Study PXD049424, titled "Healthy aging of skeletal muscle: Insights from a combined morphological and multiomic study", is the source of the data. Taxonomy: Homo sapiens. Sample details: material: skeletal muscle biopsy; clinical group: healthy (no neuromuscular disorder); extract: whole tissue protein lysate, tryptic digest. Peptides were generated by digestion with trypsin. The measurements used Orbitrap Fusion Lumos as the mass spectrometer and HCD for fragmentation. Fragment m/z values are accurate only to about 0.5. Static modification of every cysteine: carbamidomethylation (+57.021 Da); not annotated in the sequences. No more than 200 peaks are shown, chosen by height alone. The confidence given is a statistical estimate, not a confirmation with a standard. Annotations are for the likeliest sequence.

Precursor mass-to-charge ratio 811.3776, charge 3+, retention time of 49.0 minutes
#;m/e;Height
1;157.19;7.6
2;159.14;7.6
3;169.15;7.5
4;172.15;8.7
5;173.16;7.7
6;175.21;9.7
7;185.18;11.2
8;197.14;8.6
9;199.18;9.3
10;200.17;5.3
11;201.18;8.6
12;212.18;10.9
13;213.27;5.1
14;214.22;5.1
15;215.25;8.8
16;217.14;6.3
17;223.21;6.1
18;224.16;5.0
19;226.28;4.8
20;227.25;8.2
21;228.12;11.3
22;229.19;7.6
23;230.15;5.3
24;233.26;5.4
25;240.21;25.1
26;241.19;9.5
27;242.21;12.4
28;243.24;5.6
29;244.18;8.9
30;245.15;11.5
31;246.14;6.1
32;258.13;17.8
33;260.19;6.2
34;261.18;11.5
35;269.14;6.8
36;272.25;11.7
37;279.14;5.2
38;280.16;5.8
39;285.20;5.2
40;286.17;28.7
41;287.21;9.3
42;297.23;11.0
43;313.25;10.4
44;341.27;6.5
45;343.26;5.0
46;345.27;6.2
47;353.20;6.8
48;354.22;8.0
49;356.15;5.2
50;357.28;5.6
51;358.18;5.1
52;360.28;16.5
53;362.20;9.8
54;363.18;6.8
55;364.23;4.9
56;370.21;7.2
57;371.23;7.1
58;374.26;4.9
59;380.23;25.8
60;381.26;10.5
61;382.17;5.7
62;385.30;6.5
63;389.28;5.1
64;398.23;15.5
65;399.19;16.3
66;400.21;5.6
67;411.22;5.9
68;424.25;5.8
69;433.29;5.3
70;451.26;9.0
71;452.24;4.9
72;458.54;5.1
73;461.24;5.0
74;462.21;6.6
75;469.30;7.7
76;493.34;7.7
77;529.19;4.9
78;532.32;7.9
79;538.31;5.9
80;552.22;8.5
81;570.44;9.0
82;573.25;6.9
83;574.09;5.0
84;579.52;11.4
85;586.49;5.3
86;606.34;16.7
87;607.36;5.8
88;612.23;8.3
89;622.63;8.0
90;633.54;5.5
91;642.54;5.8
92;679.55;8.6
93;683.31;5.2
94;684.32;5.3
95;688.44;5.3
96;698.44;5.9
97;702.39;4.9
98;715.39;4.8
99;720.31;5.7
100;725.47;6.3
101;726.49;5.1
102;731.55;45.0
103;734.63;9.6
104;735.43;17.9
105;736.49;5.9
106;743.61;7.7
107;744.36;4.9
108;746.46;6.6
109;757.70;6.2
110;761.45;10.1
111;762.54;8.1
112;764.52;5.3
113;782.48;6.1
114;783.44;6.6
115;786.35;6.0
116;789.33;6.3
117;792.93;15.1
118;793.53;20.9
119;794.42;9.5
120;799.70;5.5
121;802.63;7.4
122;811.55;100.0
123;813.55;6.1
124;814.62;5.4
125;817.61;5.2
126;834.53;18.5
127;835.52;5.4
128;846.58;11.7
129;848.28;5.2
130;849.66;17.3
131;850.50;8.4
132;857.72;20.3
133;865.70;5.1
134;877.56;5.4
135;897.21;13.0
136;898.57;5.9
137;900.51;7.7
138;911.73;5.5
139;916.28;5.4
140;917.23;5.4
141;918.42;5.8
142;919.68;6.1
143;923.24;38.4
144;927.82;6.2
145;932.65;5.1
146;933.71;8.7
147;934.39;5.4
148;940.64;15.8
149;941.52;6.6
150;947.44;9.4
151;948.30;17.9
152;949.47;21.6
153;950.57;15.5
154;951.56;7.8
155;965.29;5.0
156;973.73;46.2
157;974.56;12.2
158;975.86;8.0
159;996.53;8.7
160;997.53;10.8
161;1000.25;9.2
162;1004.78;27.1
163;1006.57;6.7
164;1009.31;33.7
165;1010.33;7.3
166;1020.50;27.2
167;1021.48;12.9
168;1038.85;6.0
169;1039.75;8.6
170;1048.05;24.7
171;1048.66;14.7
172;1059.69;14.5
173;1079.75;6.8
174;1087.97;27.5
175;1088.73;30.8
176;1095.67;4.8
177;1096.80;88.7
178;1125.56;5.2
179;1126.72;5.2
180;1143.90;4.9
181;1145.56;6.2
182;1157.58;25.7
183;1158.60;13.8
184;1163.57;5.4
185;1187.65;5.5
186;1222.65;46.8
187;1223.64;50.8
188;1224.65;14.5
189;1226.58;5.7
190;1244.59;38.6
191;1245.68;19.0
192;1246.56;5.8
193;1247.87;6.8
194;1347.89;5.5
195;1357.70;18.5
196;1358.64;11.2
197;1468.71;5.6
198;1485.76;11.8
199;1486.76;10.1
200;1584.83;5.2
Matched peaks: no assignments
Match: not identified